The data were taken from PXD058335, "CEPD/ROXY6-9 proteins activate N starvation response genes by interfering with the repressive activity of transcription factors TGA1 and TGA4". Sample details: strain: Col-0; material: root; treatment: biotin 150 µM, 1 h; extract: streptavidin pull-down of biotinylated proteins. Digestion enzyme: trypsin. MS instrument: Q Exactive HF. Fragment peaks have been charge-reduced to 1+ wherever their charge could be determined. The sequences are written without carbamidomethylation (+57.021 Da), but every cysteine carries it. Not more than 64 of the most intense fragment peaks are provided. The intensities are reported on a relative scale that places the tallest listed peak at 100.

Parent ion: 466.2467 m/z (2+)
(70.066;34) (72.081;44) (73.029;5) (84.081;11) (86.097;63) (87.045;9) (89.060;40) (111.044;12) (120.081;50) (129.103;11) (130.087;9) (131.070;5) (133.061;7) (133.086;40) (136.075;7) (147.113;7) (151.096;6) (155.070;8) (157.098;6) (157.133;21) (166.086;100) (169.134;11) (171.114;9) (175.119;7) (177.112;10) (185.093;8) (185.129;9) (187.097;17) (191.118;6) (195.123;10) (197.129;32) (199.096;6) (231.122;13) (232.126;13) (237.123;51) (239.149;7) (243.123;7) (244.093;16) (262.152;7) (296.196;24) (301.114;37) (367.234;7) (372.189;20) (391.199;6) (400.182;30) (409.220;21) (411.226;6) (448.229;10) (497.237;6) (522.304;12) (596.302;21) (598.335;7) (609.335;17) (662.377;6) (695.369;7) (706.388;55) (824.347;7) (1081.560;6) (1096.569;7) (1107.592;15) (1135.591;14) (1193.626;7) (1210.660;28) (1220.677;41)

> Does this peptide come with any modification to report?
Modifications to report: none.

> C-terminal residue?
F (phenylalanine).

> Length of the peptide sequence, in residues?
Residues: 9.

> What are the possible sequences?
DQGVPVVAF
Est. probability: 99%
Next best: none

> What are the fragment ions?
70.066 (immonium P), 72.081 (immonium V), 120.081 (immonium F), 166.086 (y1), 237.123 (y2), 244.093 (b2), 296.196 (VPV internal), 301.114 (b3), 367.234 (PVVA internal), 372.189 (a4), 400.182 (b4), 497.237 (b5), 596.302 (b6), 695.369 (b7)

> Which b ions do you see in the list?
b2, b3, b4, b5, b6 and b7.

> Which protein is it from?
Glutamate decarboxylase 2 (GAD2, Q42472), residues 369 to 377; the same sequence is also encoded elsewhere (other genes: 1).